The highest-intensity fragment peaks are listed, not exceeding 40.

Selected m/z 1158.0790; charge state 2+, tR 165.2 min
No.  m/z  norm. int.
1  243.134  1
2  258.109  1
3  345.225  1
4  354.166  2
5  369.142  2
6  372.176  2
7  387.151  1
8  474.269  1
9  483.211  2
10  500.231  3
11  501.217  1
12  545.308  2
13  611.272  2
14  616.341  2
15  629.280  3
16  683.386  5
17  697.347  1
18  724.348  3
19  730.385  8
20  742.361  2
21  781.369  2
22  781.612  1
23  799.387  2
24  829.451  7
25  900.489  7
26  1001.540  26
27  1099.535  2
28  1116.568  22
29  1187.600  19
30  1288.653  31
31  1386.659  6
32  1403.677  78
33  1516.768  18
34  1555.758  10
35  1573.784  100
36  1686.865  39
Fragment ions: 345.225 (y3 +VAR), 474.269 (y4 +E), 545.308 (y5 +A), 616.341 (y6 +A), 730.385 (y7 +N), 829.451 (y8 +V), 900.489 (y9 +A), 1001.540 (y10 +T), 1116.568 (y11 +D), 1187.600 (y12 +A), 1288.653 (y13 +T), 1403.677 (y14 +D), 1516.768 (y15 +I), 1573.784 (y16 +G), 1686.865 (y17 +L), 243.134 (b2 +EL), 372.176 (b3 +E), 501.217 (b4 +E), 629.280 (b5 +Q), 742.361 (b6 +L), 799.387 (b7 +G), 1099.535 (y11-17), 1386.659 (y14-17), 1555.758 (y16-18), 354.166 (b3-18), 483.211 (b4-18), 611.272 (b5-18), 724.348 (b6-18), 781.369 (b7-18), 258.109 (internal EQ), 369.142 (internal EEQ-18), 387.151 (internal EEQ)
Assignment: ELEEQLGIDTADTAVNAAEVAR
Certainty: 99%
PTMs: none
Chemical formula: C96H159N27O39
Error: +6.3 ppm
Explained intensity: 98%
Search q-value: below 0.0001
Protein: Putative transmembrane protein (BN1205_038860, B9PXW3)
Precursor neutral mass: 2314.143 Da
Residues the ladder does not order: E1-L2, V20-R22

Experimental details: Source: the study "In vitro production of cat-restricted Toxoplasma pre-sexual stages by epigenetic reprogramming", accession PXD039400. Species in the dataset: Homo sapiens and Toxoplasma gondii RH. Sample details: strain: RH AP2XII-1 mAID / AP2XI-2 mAID; material: infected human foreskin fibroblast cells; genotype: AP2XII-1 and AP2XI-2 conditional double knockdown (auxin-inducible degron); treatment: indole-3-acetic acid (AP2 depletion); time: 48 h; medium: DMEM with 10% fetal bovine serum. Digest: trypsin. The peptides were measured on Q Exactive HF.